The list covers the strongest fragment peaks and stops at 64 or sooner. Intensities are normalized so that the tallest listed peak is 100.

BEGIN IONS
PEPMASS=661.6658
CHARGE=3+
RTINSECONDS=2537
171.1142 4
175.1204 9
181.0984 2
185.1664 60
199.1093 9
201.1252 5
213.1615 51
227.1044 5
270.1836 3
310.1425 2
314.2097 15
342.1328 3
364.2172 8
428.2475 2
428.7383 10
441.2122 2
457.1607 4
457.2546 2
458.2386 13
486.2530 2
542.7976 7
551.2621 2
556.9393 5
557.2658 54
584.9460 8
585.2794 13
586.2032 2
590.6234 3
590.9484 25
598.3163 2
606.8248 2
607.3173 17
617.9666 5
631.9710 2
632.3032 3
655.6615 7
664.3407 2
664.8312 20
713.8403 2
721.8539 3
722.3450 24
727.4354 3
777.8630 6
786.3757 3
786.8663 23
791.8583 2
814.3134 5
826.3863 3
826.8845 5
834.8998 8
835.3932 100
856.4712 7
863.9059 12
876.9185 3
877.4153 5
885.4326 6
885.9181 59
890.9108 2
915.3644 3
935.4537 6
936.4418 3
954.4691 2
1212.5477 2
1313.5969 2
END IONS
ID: LVTPEDDELDELRPGQ[Deamidated]R - 0.99
Molecular formula: C83H135N23O33
Calculated mass: 1981.9593 Da
Precursor error: +8.2 ppm
Share of listed intensity explained: 85%
Bonds covered: 14 of 16
From protein: Protein VAC14 homolog (VAC14, Q08AM6)
Location: 331-347
Identified fragments: 171.11 = int TP-CO, 175.12 = y1+, 181.10 = y3++, 185.17 = a2+, 199.11 = int TP, 201.13 = int VT, 213.16 = b2+, 227.10 = int PE, 314.21 = b3+, 342.13 = int PED, 364.22 = y6++, 428.74 = y7++, 441.21 = y4-NH3+, 457.16 = int PEDD, 458.24 = y4+, 486.25 = y8++, 542.80 = y9++, 557.27 = y14+++, 586.20 = int PEDDE, 590.95 = y15+++, 598.32 = y10-H2O++, 607.32 = y10++, 655.66 = p-H2O+++, 664.83 = y11++, 722.35 = y12++, 777.86 = y13-H2O++, 786.87 = y13++, 826.39 = y14-H2O++, 826.88 = y14-NH3++, 835.39 = y14++, 856.47 = y7+, 876.92 = y15-H2O++, 877.42 = y15-H2O++ M+1, 885.92 = y15++, 935.45 = y16++, 954.47 = y8-NH3+

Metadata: organism=Homo sapiens. Cleaved with trypsin. Fragmentation by HCD.